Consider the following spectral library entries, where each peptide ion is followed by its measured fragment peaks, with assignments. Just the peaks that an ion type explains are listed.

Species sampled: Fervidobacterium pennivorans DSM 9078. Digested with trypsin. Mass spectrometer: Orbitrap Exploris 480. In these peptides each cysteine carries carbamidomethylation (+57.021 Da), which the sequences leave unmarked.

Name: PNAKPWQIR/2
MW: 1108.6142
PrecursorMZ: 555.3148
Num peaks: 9
175.119 15 y1
184.109 5 a2
212.103 36 b2
283.140 21 b3
506.788 5 y8++
699.393 100 y5
827.489 13 y6
898.525 19 y7
1012.565 11 y8
P(correct): 99%

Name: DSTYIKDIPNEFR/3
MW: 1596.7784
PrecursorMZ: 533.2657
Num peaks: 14
120.081 47 immonium F
136.076 82 immonium Y
175.071 41 a2
175.119 56 y1
286.103 19 b3-H2O
322.187 29 y2
331.666 29 y5++
509.768 15 y8++
565.272 40 y4
662.325 100 y5
775.409 21 y6
823.375 24 b7
890.441 41 y7
1018.530 19 y8
P(correct): 99%

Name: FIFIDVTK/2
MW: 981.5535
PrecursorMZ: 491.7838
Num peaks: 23
120.081 100 immonium F
129.102 10 y1-H2O
130.086 3 y1-NH3
147.112 5 y1
173.129 2 internal VT-CO
201.122 3 internal VT
229.118 3 internal ID
230.149 3 y2-H2O
233.165 81 a2
248.161 16 y2
261.160 17 b2
298.139 2 internal DVT-H2O
316.149 2 internal DVT
328.188 2 internal IDV
347.227 7 y3
376.187 21 internal FID
429.232 2 internal IDVT
462.254 12 y4
475.255 4 internal FIDV
575.340 10 y5
704.389 2 y6-H2O
722.407 41 y6
835.486 4 y7
P(correct): 99%